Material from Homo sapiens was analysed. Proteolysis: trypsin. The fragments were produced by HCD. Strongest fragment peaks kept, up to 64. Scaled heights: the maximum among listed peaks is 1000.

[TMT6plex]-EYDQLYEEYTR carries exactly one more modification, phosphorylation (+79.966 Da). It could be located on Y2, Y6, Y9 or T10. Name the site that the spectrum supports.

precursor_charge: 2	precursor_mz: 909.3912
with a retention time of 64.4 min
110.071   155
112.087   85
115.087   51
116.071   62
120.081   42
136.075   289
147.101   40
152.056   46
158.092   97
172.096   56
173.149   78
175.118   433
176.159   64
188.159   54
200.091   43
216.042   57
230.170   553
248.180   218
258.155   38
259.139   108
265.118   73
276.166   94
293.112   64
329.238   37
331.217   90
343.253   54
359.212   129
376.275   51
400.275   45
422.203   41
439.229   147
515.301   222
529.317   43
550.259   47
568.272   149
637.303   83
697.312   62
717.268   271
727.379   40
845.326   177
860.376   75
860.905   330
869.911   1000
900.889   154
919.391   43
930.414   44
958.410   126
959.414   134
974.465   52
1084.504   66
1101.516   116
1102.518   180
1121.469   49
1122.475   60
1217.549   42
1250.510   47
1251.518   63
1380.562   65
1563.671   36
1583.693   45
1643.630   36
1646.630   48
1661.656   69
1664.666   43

Site: Y2. Peptide: [TMT6plex]-EY[Phospho]DQLYEEYTR. The assignment to Y2 agrees with b3 at 717.268, b4 at 845.326 and b5 at 958.410, while the assignment to Y6 does not. What is seen for y4 at 568.272, b3 at 717.268 and b4 at 845.326 fits Y2 and does not fit Y9. What is seen for y4 at 568.272, b3 at 717.268 and b4 at 845.326 fits Y2 and does not fit T10.

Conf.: secure
Interpreted peaks:
112.09 → imm R-NH3
136.08 → imm Y
158.09 → y1-NH3
175.12 → y1
216.04 → imm Y(ph)
230.17 → intact tag
258.16 → y2-H2O
259.14 → y2-NH3
276.17 → y2
331.22 → a1
359.21 → b1
422.20 → y3-NH3
439.23 → y3
550.26 → y4-H2O
568.27 → y4
697.31 → y5
717.27 → b3
845.33 → b4
860.38 → y6
930.41 → a5
958.41 → b5
959.41 → b5 isotope
1101.52 → y8
1121.47 → b6
1122.48 → b6 isotope
1250.51 → b7
1251.52 → b7 isotope